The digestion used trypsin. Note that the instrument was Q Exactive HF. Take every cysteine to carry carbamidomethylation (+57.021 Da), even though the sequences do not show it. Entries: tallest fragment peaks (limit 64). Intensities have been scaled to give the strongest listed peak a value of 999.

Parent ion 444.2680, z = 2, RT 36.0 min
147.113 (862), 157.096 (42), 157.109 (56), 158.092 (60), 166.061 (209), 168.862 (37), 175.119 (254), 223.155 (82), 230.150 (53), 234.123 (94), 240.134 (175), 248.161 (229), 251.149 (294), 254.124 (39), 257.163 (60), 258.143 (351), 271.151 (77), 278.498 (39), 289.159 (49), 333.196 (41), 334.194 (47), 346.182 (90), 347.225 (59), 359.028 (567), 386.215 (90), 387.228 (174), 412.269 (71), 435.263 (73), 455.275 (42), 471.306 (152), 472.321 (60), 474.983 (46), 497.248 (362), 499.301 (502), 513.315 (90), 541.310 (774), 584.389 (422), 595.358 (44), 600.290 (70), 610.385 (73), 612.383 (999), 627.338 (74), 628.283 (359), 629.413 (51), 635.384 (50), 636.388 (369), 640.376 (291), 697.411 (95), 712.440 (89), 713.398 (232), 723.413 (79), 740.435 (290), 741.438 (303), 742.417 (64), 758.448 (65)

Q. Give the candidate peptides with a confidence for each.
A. RLAAEVTK [probable]

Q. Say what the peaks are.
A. [(147.113, "y1"), (230.150, "y2-H2O"), (248.161, "y2"), (347.225, "y3"), (412.269, "b4"), (435.263, "precursor-H2O^2+"), (513.315, "a5"), (541.310, "b5"), (612.383, "a6"), (640.376, "b6"), (723.413, "b7-H2O"), (741.438, "b7")]

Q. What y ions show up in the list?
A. y1, y2 and y3.